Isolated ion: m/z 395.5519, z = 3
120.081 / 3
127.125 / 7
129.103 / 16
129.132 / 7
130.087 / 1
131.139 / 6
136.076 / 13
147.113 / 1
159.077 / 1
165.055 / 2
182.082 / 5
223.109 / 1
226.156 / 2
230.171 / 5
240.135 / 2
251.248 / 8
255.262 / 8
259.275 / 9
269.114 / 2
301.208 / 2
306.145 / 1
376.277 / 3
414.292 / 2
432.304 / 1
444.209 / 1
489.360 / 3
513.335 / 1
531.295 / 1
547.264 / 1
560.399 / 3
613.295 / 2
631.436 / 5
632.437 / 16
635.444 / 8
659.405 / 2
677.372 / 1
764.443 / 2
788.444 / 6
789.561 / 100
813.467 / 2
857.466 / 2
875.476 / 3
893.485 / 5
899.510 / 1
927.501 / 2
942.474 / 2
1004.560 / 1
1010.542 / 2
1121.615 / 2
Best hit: KENFRLKSY
Estimated confidence: high
Close rivals: none in contention
Mods: none
Calculated monoisotopic mass: 1183.6350 Da
Bond coverage: 5 of 8
Protein: Importin subunit alpha-5 (KPNA1, P52294)
Protein positions: 6-14
Species: Homo sapiens
Order not fixed by the main ion series: K1-E2, F4-L6
Explained peaks: 120.081 F immonium; 136.076 Y immonium; 182.082 y1; 240.135 b2-18; 269.114 y2; 788.444 b6; 813.467 y6; 899.510 b7-17; 927.501 y7

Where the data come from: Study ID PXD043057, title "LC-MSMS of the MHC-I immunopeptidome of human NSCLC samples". The biological source of the sample is Homo sapiens. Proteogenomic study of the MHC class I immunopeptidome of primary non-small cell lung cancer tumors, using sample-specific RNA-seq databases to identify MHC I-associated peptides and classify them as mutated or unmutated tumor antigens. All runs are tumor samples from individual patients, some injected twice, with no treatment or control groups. Experimental condition: material: lung tumor tissue; clinical group: non-small cell lung carcinoma; extract: MHC class I immunoprecipitation (W6/32), eluted peptides. Prep note: protease digestion skipped. The mass spectrometer was orbitrap.